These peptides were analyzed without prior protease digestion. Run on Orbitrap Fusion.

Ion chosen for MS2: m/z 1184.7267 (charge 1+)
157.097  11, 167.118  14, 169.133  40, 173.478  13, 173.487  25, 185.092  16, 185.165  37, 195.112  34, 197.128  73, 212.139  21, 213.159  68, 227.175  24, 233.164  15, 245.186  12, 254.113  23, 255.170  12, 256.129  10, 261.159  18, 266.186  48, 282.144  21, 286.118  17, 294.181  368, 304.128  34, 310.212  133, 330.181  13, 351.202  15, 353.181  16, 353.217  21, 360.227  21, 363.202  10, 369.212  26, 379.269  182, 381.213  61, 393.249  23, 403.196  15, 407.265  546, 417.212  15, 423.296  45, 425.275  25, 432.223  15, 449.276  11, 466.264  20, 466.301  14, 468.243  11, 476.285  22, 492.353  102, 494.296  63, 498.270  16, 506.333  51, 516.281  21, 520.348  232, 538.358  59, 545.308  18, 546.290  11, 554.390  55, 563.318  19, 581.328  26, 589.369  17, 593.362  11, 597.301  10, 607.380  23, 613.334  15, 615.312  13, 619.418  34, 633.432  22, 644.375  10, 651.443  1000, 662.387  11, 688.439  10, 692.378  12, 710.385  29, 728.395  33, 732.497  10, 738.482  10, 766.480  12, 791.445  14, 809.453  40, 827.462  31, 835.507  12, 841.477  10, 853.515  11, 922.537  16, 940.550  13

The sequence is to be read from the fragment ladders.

The neutral mass of the precursor (m/z 1184.7267, 1+) is 1183.719 Da.

Here is the y series, read from the C-terminus and starting from water plus a proton (19.018):
y2 245.186: +226.168 = a mass that would fit L/I + L/I
y(n) 554.390: +309.204 = a gap of unknown composition
y(n) 651.443: +97.053 = P
y(n) 738.482: +87.039 = S
Subtracting the last y ion from MH+: 446.24 = a gap of unknown composition

The b series is read from the N-terminus and starts from a proton (1.007):
b2 213.159: +212.152 = possibly L/I + V
b3 360.227: +147.068 = F
b(n) 728.395: +368.168 = a gap of unknown composition
b(n) 827.462: +99.067 = V
b(n) 940.550: +113.088 = L/I
Spacing between the final b ion and MH+ minus water: 226.17 = a mass that would fit L/I + L/I

The complement of y 738.482 lies 87.02 from b 360.227: S
The complement of y 554.390 lies 97.05 from b 728.395: P

These steps get as far as [212.152]FSSPPVL[226.168], leaving the gaps open. L = Leu or Ile.

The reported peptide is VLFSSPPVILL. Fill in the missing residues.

Gap 212.152 -> VL (212.152)
Gap 226.168 -> LL (226.168)
Peptide mass: 1183.722 Da (calculated).

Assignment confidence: 99%
Interpreted peaks: 245.19 [y2], 554.39 [y5], 651.44 [y6], 738.48 [y7], 213.16 [b2], 360.23 [b3], 728.40 [b7], 827.46 [b8], 940.55 [b9], 227.18 [y2-H2O], 516.28 [b5-H2O], 613.33 [b6-H2O], 710.39 [b7-H2O], 809.45 [b8-H2O], 922.54 [b9-H2O], 185.17 [a2], 282.14 [SPP internal], 294.18 [PPV internal], 310.21 [PVI internal], 381.21 [SPPV internal], 407.27 [PPVI internal], 423.30 [PVIL internal], 520.35 [PPVIL internal]